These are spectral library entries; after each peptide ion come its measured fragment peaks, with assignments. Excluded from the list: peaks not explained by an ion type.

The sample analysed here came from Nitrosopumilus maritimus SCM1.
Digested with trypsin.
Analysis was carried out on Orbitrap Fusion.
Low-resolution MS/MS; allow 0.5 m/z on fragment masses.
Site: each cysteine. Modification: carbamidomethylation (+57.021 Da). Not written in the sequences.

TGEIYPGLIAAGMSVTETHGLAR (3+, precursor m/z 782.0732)
159.04 = 284 (b2)
246.15 = 168 (y2)
270.18 = 123 (b3-18)
288.16 = 792 (b3)
373.23 = 316 (a4)
383.22 = 130 (b4-18)
401.23 = 321 (b4)
416.25 = 115 (y4)
594.47 = 158 (y18(3+))
654.37 = 183 (y6)
661.39 = 128 (b6)
757.45 = 135 (y15(2+))
884.54 = 237 (y8)
885.55 = 161 (y8 isotope)
891.01 = 1000 (y18(2+))
972.59 = 333 (y19(2+))
983.51 = 139 (y9)
1070.63 = 300 (y10)
1071.61 = 232 (y10 isotope)
1201.71 = 134 (y11)
1258.68 = 446 (y12)
1259.68 = 386 (y12 isotope)
1329.70 = 324 (y13)
1330.68 = 280 (y13 isotope)
1400.75 = 290 (y14)
1401.76 = 311 (y14 isotope)
Conf.: 99%

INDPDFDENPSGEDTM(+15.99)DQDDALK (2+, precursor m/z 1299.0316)
147.07 = 148 (y1)
260.11 = 125 (y2)
331.23 = 150 (y3)
343.23 = 178 (b3)
446.31 = 149 (y4)
561.31 = 215 (y5)
689.39 = 185 (y6)
702.23 = 217 (b6)
769.42 = 167 (y14(2+))
786.41 = 156 (y7-18)
799.42 = 130 (b7-18)
804.37 = 199 (y7)
817.35 = 208 (b7)
929.33 = 198 (b8-17)
1052.57 = 282 (y9)
1053.54 = 129 (y9 isotope)
1060.41 = 286 (b9)
1061.30 = 181 (b9 isotope)
1128.11 = 392 (y20(2+))
1167.45 = 278 (y10)
1353.68 = 351 (y12)
1440.62 = 151 (y13)
1519.60 = 157 (y14-18)
1537.64 = 1000 (y14)
1538.69 = 804 (y14 isotope)
1651.74 = 307 (y15)
Conf.: 99%